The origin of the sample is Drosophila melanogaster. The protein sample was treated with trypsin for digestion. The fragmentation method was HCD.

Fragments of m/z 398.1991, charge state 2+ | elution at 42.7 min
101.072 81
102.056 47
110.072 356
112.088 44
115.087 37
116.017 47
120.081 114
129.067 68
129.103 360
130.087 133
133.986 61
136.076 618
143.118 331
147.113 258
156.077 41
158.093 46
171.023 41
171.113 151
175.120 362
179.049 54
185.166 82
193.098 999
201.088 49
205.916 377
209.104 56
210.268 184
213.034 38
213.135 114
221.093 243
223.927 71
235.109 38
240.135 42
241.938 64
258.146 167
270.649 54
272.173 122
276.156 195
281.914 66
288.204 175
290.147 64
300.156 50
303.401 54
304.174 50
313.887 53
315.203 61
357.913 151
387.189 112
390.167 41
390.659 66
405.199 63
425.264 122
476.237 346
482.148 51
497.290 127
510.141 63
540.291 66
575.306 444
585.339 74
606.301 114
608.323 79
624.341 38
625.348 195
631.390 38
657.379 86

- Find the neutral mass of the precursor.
  Take the m/z, subtract 1.00728, multiply what remains by 2, and you get 794.384 Da.

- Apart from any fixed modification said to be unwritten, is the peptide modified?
  No, none.

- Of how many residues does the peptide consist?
  7 residues.

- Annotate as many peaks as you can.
  147.113 → y_1 +K
276.156 → y_2 +E
405.199 → y_3 +E
476.237 → y_4 +A
575.306 → y_5 +V
221.093 → b_2 +GY
129.103 → y_1-H2O
130.087 → y_1-NH3
258.146 → y_2-H2O
387.189 → y_3-H2O
193.098 → a_2
300.156 → internal VAE
102.056 → imm. E
136.076 → imm. Y

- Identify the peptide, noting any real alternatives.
  GYVAEEK
Reliability: confident